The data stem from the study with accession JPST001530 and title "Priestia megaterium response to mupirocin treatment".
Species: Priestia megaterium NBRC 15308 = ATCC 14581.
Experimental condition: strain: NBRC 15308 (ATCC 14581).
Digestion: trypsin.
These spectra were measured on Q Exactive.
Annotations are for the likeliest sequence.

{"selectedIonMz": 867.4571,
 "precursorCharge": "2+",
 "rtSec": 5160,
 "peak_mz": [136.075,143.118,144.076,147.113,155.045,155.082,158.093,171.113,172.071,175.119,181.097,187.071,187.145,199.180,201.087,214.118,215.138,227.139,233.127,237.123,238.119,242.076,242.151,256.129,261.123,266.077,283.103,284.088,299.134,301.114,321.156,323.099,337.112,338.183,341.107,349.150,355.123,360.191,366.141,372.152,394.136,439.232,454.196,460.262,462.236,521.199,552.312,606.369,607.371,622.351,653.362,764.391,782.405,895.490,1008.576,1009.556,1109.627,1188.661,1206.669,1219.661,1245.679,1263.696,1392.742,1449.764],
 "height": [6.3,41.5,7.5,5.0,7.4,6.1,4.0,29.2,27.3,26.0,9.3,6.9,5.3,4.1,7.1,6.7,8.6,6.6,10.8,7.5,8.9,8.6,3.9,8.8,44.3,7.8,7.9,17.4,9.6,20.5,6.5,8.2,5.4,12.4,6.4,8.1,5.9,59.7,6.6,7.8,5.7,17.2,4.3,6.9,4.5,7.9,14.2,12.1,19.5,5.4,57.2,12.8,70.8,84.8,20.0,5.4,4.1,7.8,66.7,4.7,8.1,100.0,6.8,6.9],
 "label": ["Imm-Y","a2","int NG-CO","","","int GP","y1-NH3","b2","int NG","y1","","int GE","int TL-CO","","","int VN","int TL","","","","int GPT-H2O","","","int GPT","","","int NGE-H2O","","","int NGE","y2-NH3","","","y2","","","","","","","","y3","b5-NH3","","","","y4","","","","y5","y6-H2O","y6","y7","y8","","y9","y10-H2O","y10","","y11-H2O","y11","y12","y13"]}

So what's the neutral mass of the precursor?
The calculation (m/z − 1.00728) × 2 returns 1732.900 Da.

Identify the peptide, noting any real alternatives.
AVNGEGPTLIETLTYR
Est. probability: 0.99
Other candidates: none

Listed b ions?
b2.

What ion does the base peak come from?
The ion y11 accounts for m/z 1263.696: the last 11 residues (GPTLIETLTYR), charge 1+.